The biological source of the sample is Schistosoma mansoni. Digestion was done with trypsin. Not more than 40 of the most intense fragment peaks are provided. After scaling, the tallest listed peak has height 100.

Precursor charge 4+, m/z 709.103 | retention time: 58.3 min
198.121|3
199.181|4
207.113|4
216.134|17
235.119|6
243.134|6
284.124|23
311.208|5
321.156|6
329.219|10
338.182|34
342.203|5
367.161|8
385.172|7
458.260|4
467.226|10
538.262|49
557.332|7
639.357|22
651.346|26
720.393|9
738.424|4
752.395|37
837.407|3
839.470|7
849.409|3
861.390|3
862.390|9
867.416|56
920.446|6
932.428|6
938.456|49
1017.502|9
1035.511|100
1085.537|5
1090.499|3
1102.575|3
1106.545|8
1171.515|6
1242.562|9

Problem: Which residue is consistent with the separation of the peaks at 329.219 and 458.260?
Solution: Gap: 129.041 | Match: glutamate (E) | Residue mass: 129.043

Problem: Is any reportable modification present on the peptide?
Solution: No.

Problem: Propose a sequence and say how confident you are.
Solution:
1) SKIEVYFPHYATYQAPADTLAEYR	firm

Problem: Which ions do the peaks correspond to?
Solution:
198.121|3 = b2-H2O
199.181|4 = ?
207.113|4 = ?
216.134|17 = b2
235.119|6 = internal PH
243.134|6 = internal IE
284.124|23 = internal PAD
311.208|5 = b3-H2O
321.156|6 = y2-NH3
329.219|10 = b3
338.182|34 = y2
342.203|5 = internal IEV
367.161|8 = ?
385.172|7 = internal PADT
458.260|4 = b4
467.226|10 = y3
538.262|49 = y4
557.332|7 = b5
639.357|22 = ?
651.346|26 = y5
720.393|9 = b6
738.424|4 = ?
752.395|37 = y6
837.407|3 = ?
839.470|7 = ?
849.409|3 = y7-H2O
861.390|3 = ?
862.390|9 = ?
867.416|56 = y7
920.446|6 = y8-H2O
932.428|6 = ?
938.456|49 = y8
1017.502|9 = y9-H2O
1035.511|100 = y9
1085.537|5 = ?
1090.499|3 = ?
1102.575|3 = ?
1106.545|8 = y10
1171.515|6 = ?
1242.562|9 = ?

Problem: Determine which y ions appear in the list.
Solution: y2, y3, y4, y5, y6, y7, y8, y9 and y10.

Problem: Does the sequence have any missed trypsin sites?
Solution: 1 (after K2).